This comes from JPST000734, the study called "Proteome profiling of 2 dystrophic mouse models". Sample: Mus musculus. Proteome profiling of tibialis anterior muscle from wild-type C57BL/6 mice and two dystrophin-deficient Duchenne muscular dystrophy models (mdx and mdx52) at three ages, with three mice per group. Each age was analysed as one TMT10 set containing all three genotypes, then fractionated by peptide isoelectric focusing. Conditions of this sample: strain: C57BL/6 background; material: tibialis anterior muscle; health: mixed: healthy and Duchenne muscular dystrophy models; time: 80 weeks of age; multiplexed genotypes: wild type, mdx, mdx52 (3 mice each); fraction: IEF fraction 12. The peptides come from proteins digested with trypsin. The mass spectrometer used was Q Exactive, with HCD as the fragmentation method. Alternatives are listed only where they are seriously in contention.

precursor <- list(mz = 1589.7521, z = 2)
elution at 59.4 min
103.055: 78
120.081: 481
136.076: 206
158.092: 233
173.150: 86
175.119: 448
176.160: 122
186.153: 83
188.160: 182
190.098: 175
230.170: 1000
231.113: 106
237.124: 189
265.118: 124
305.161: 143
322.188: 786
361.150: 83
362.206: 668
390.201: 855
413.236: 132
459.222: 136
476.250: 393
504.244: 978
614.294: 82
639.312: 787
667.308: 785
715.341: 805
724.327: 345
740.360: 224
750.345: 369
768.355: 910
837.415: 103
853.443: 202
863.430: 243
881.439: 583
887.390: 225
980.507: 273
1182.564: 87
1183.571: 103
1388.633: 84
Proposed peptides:
1. (+229.16)-C(+57.02)NYTIVSDNFFTVTALSEGDTYEFR [secure, 99%]
Modifications: a TMT 6/10/11-plex tag on the N-terminus and carbamidomethylation on C1; Elemental formula: C139[13C]4H209N32[15N]O47S; Theoretical neutral mass: 3177.4804 Da; Error: +2.9 ppm; Intensity explained: 88%; Bond coverage: 13 of 24; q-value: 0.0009; Source protein: Titin (Ttn, A2ASS6); Species: Mus musculus; Order not shown by the fragments: S7-D8, N9-V13, T14-E18, G19-D20, Y22-E23
What each peak is:
175.119	y1
322.188	y2
614.294	y4
715.341	y5
887.390	y7
1388.633	y12
390.201	b1
504.244	b2
667.308	b3
768.355	b4
881.439	b5
980.507	b6
1182.564	b8
158.092	y1-NH3
305.161	y2-NH3
750.345	b4-H2O
863.430	b5-H2O
362.206	a1
476.250	a2
639.312	a3
740.360	a4
853.443	a5
237.124	int YT-CO
265.118	int YT
120.081	Imm-F
136.076	Imm-Y
230.170	tag ion
1183.571	b8 iso1